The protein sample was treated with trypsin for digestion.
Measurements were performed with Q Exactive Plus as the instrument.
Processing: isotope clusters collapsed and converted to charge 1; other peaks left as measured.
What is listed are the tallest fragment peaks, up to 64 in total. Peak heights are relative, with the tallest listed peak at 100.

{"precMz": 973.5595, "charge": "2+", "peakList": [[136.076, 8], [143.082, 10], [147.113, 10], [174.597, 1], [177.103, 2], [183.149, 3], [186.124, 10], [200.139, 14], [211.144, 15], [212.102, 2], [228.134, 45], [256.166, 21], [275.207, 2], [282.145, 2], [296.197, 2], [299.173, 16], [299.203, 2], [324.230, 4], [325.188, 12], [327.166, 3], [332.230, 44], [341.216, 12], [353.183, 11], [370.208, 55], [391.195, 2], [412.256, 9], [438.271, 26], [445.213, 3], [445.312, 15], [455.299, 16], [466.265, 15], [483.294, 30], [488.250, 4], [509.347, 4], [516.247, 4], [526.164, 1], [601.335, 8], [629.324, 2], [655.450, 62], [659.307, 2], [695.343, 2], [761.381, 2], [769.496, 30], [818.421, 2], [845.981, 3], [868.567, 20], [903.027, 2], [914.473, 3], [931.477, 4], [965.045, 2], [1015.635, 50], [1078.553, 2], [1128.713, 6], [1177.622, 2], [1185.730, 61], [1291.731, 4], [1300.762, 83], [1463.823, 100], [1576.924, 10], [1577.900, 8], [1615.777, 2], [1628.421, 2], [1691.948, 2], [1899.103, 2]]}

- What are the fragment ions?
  [(147.113, "y1"), (275.207, "y2"), (332.230, "y3"), (445.312, "y4"), (655.450, "y6"), (769.496, "y7"), (868.567, "y8"), (1015.635, "y9"), (1128.713, "y10"), (1185.730, "y11"), (1300.762, "y12"), (1463.823, "y13"), (1576.924, "y14"), (845.981, "y15++"), (143.082, "b2"), (256.166, "b3"), (370.208, "b4"), (483.294, "b5"), (761.381, "b7"), (931.477, "b9"), (1078.553, "b10"), (1177.622, "b11"), (353.183, "b4-NH3"), (466.265, "b5-NH3"), (629.324, "b6-NH3"), (914.473, "b9-NH3"), (455.299, "a5"), (965.045, "prec-NH3++"), (183.149, "PL-CO internal"), (186.124, "GK internal"), (200.139, "LN-CO internal"), (211.144, "PL internal"), (212.102, "NP internal"), (228.134, "LN internal"), (299.173, "ALN internal"), (324.230, "PLI internal"), (325.188, "NPL internal"), (341.216, "LNL internal"), (391.195, "NLY internal"), (412.256, "ALNL internal"), (438.271, "NPLI internal"), (509.347, "PLIGK internal"), (136.076, "Y immonium")]

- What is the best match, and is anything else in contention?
  AALNLYDGLFVNPLIGKK
Estimated probability: 99%

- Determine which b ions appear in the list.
  b2, b3, b4, b5, b7, b9, b10 and b11.

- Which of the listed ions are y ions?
  y1, y2, y3, y4, y6, y7, y8, y9, y10, y11, y12, y13, y14 and y15.

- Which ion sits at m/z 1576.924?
  Ion: y14. m/z: 1576.924. Corresponds to the last 14 residues (LYDGLFVNPLIGKK), charge 1+.